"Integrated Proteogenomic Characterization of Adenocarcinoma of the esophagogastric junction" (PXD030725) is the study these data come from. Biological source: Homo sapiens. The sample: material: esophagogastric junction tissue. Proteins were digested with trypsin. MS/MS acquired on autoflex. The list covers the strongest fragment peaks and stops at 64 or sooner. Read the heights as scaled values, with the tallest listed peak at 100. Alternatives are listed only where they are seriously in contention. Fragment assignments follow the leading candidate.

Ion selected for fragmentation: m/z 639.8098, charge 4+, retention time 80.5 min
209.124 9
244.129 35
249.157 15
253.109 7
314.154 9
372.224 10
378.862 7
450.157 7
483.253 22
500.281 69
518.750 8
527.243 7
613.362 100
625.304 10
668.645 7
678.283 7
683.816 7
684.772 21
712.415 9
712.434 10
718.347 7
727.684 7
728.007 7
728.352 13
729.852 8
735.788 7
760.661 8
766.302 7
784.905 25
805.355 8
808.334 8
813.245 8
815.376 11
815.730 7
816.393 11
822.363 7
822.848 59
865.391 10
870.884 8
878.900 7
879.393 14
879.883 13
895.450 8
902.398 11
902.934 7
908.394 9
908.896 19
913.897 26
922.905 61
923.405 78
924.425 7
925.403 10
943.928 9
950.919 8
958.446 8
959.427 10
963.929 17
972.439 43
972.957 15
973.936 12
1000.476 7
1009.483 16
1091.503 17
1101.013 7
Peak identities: 244.13 is y2; 249.16 is a2; 372.22 is y3; 483.25 is y4-NH3; 500.28 is y4; 613.36 is y5; 712.43 is y6; 728.35 is y12^2+; 784.91 is y13^2+; 1000.48 is y17-H2O^2+; 1009.48 is y17^2+
Peptide: LYVYNDGYLLNYDLSVLQKPQ, carrying a calcium ion in place of two protons (+37.947 Da) at an undetermined site
Match probability: 0.40